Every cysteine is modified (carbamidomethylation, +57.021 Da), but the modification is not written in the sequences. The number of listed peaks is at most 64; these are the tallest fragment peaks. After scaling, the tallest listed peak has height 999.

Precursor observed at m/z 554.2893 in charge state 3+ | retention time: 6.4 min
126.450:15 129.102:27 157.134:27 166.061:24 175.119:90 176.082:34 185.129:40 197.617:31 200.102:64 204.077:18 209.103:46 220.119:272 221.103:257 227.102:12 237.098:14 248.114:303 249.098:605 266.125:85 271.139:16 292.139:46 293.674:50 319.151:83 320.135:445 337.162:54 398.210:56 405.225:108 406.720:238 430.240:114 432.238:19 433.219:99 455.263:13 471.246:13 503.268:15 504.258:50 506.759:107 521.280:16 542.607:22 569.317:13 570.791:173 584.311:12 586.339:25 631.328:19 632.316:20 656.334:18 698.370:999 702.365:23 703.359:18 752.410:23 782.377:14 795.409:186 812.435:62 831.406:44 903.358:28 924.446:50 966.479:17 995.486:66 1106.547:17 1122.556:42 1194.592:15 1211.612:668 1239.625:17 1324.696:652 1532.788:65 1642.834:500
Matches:
- QHALAQAEPERPASR [99%]
Modifications: none
Precursor mass error: +1.2 ppm
Explained intensity: 79%
Protein's organism: Sordaria macrospora
Order not shown by the fragments: P9-E10, P12-S14
Peaks accounted for: 157.134 is internal AL-28, 175.119 is y(1), 185.129 is internal AL, 200.102 is internal AQ, 209.103 is internal HA, 227.102 is internal EP, 248.114 is b(2)-18, 249.098 is b(2)-17, 266.125 is b(2), 271.139 is internal AQA, 293.674 is y(5)^2, 319.151 is b(3)-18, 320.135 is b(3)-17, 337.162 is b(3), 398.210 is y(7)-17^2, 406.720 is y(7)^2, 430.240 is y(4), 432.238 is b(4)-18, 433.219 is b(4)-17, 471.246 is y(8)^2, 503.268 is b(5)-18, 504.258 is b(5)-17, 506.759 is y(9)^2, 521.280 is b(5), 569.317 is y(5)-17, 570.791 is y(10)^2, 586.339 is y(5), 631.328 is b(6)-18, 632.316 is b(6)-17, 698.370 is y(13)^2, 702.365 is b(7)-18, 795.409 is y(7)-17, 812.435 is y(7), 831.406 is b(8)-18, 924.446 is y(8)-17, 995.486 is y(9)-17, 1122.556 is y(10)-18, 1194.592 is y(11)-17, 1211.612 is y(11), 1324.696 is y(12), 1532.788 is y(14)

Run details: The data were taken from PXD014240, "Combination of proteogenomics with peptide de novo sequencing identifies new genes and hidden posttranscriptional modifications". Organism of origin: Sordaria macrospora. Sample details: strain: R19027 (wild type); genotype: wild type; genome: PRJNA391581; material: mycelium; time: 7 days; medium: BMM liquid medium; method: trypsin digestion, pH 8. The digestion used trypsin.